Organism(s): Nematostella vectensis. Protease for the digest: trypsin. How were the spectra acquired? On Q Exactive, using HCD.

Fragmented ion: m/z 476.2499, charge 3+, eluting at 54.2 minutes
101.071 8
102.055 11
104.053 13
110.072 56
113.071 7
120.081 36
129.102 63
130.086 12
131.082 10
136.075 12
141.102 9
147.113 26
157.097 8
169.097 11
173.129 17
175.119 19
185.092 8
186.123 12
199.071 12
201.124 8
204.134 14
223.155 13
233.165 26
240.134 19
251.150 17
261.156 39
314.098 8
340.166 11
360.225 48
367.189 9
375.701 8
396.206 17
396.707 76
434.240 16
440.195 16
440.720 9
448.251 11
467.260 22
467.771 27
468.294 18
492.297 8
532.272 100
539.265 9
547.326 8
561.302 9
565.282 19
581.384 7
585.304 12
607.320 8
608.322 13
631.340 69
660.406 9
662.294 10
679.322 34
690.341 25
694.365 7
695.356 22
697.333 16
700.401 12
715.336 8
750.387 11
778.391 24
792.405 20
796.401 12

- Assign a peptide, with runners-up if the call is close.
  * EKPPMNVVGDVGGK (0.99)

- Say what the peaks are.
  a1 at 102.06, imm. M at 104.05, y1-H2O at 129.10, y1-NH3 at 130.09, y3++ at 131.08, y1 at 147.11, int. VG at 157.10, b3-H2O++ at 169.10, y2-H2O at 186.12, y2 at 204.13, b2-H2O at 240.13, y3 at 261.16, b6-H2O++ at 340.17, y4 at 360.23, b4-H2O at 434.24, int. PPMN at 440.20, y6 at 532.27, int. PPMNV at 539.27, b5-H2O at 565.28, y12++ at 585.30, y7 at 631.34, b6-H2O at 679.32, b6 at 697.33, b7-H2O at 778.39, b7 at 796.40